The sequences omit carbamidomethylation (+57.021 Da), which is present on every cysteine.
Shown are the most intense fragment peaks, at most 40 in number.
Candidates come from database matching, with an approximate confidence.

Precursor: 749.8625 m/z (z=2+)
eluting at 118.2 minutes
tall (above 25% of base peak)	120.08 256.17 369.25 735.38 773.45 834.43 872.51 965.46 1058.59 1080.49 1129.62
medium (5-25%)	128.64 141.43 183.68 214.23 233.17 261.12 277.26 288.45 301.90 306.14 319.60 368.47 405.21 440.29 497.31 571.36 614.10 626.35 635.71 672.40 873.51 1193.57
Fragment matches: 834.43 y6, 965.46 y7 +M, 1080.49 y8 +D, 1193.57 y9 +I, 306.14 b3 +SAF, 120.08 F immonium
Top candidate: SAFIDMPFTQWR (0.90)
Formula: C70H99N17O18S; Precursor error: +2.0 ppm; Explained intensity: 27%; Cleavages seen: 4 of 11; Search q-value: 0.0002; Precursor neutral mass: 1497.710 Da; Residues whose order the peaks leave open: S1-F3, P7-R12

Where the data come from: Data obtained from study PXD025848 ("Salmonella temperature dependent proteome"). Sample: Salmonella enterica subsp. enterica serovar Typhimurium str. 14028S. Experimental condition: strain: 14028s (NCTC 12023); genotype: wild type; material: whole cell lysate; treatment: growth temperature 20 °C; medium: LB medium. Proteins were proteolysed with trypsin. Measured on Q Exactive.